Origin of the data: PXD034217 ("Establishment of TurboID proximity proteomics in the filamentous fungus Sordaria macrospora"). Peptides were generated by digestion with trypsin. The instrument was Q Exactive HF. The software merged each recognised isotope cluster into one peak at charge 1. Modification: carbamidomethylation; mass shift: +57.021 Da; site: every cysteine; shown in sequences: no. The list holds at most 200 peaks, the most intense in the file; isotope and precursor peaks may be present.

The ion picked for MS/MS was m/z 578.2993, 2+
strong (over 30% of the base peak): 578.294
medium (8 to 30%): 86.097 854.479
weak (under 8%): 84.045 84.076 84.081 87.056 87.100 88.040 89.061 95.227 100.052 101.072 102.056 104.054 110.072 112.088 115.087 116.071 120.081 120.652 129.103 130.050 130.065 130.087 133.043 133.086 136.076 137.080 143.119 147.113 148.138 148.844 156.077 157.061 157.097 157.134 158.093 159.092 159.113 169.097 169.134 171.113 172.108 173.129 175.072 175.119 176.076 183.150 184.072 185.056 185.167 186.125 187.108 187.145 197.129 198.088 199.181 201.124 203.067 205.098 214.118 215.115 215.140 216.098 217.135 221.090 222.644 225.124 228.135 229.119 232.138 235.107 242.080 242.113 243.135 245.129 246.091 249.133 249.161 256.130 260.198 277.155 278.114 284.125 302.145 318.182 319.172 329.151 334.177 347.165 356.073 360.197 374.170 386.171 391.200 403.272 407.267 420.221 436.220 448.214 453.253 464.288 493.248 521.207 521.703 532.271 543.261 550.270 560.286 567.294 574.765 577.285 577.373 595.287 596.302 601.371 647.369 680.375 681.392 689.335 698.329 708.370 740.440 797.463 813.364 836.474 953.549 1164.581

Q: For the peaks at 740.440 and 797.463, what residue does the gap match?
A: Observed difference: 57.023. Matching residue: glycine (G). Residue mass: 57.021.

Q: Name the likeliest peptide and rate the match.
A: DSVGGYLGFLK
Probability: 0.90

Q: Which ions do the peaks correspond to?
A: y8 (854.48), L/I immonium (86.10), b2 (203.07), a2 (175.07), b3-H2O (284.13), y7 (797.46), y4 (464.29), y1-H2O (129.10), y1 (147.11), Y immonium (136.08), F immonium (120.08), y2 (260.20), y9 (953.55), K-NH3 immonium (84.08), b2-H2O (185.06), y1-NH3 (130.09), int SV-CO (159.11), int GGY (278.11), y3 (407.27), int GGYL (391.20), int GYL (334.18), int SV (187.11), int LGF (318.18), int VG (157.10), int YL-CO (249.16), y6 (740.44), int LG-CO (143.12), int LG (171.11), int YL (277.16), a1 (88.04), Y immonium isotope (137.08), int SV-H2O (169.10), int VGG (214.12), L/I immonium isotope (87.10), int GF (205.10), int GY (221.09), a2 isotope (176.08)